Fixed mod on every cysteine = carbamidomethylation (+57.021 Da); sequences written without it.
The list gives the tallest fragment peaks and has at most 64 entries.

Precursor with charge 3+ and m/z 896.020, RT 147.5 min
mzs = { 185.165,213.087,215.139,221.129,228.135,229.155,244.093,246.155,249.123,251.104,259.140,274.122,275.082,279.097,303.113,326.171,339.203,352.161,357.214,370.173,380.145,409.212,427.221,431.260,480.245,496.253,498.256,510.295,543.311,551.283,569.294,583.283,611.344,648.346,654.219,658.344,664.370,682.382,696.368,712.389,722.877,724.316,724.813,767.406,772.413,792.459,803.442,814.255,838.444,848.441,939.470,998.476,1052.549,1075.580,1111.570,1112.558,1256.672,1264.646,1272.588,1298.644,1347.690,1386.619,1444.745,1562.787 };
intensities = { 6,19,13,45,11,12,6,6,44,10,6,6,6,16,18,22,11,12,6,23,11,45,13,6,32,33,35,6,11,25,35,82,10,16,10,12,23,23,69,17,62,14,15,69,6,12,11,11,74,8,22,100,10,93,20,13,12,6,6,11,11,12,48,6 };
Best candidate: YDTCNCQNNEDCLCAALSSYAR with an M+1 precursor [moderate, 80%] / something else [very weak, 20%]
Measured neutral mass: 2685.038 Da (M+1 peak)
Assignments: y2 = 246.155, a2 = 251.104, b2 = 279.097, int CAA = 303.113, b3 = 380.145, y4 = 496.253, y5 = 583.283, b5 = 654.219, y6 = 696.368, y7 = 767.406, b6 = 814.255, y8 = 838.444, y9 = 998.476, y10 = 1111.570, y12 = 1386.619

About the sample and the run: The sample material stems from Homo sapiens. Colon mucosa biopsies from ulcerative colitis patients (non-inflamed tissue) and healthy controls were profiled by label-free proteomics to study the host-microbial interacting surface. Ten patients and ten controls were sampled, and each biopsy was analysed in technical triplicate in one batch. Sample details: material: colon mucosa biopsy (sigmoid); clinical group: ulcerative colitis (non-inflamed tissue); method: nanoLC C18, Q Exactive Plus, positive DDA, label-free. Enzyme: trypsin. Fragment ions were generated by HCD.